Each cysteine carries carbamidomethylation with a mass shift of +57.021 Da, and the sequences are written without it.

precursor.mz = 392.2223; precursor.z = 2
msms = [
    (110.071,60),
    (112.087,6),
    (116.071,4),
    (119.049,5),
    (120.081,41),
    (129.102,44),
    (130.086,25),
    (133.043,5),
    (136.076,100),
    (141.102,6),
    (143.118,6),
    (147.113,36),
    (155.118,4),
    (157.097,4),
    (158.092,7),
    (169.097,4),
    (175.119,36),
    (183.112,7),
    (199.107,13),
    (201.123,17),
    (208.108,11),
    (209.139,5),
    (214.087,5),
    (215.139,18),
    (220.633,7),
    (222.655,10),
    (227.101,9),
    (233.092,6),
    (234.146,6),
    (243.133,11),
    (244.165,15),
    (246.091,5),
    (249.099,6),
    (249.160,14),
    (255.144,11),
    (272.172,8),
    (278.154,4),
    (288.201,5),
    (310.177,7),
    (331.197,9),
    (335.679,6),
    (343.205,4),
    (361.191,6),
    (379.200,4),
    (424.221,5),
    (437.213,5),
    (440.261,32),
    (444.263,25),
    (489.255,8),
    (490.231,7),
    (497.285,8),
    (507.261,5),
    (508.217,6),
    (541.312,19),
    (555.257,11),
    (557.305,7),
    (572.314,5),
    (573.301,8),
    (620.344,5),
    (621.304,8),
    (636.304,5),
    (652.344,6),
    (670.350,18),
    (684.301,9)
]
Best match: IETPAPR
P(correct): 0.95
Modified residues: none
Molecular formula: C34H58N10O11
Precursor mass error: +1.8 ppm
Cleavages seen: 6 of 6
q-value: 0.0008
Measured neutral mass: 782.430 Da
Ions assigned: 112.087 imm(R-NH3), 158.092 y1-NH3, 175.119 y1, 215.139 a2, 220.633 y4 2+, 243.133 b2, 255.144 y2-NH3, 272.172 y2, 335.679 y6 2+, 343.205 y3, 440.261 y4, 541.312 y5, 652.344 y6-H2O, 670.350 y6

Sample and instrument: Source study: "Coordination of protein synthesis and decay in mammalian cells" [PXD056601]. Source organism: Mus musculus. The digesting enzyme was trypsin. Setup: Orbitrap Exploris 480, HCD.